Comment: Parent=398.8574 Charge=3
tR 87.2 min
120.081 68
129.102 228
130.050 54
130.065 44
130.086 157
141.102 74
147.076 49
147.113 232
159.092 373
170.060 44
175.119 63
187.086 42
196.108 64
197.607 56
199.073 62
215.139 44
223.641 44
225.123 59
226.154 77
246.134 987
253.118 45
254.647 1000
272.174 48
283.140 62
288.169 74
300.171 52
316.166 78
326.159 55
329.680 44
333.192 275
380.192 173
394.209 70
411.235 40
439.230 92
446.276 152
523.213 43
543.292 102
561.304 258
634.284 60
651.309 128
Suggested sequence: KPSGS[+79.9663]PDLWK (prob. 75%); alternatively KPS[+79.9663]GSPDLWK (prob. 25%)
The site of the modification is ambiguous.
Source protein: Chromosome alignment-maintaining phosphoprotein 1 (CHAMP1, Q96JM3)
Taxon: Homo sapiens
Neutral mass: 1193.550 Da
Explained peaks for the leading candidate: 129.102 [y1-H2O]; 130.086 [y1-NH3]; 147.113 [y1]; 159.092 [immonium W]; 223.641 [y3++]; 226.154 [b2]; 316.166 [y2-NH3]; 326.159 [b7-H3PO4++]; 329.680 [y5++]; 333.192 [y2]; 439.230 [b5-H3PO4]; 446.276 [y3]; 543.292 [y4-H2O]; 561.304 [y4]; 651.309 [b7-H3PO4]

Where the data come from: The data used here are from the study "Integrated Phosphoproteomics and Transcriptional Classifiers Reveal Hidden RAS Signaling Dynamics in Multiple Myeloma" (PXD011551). Sample from Homo sapiens. The sample: health: multiple myeloma; strain: MM.1S; extract: phosphopeptide enrichment (Fe3+-IMAC). The enzyme used for digestion was trypsin. Spectra from Q Exactive Plus, fragmentation method HCD.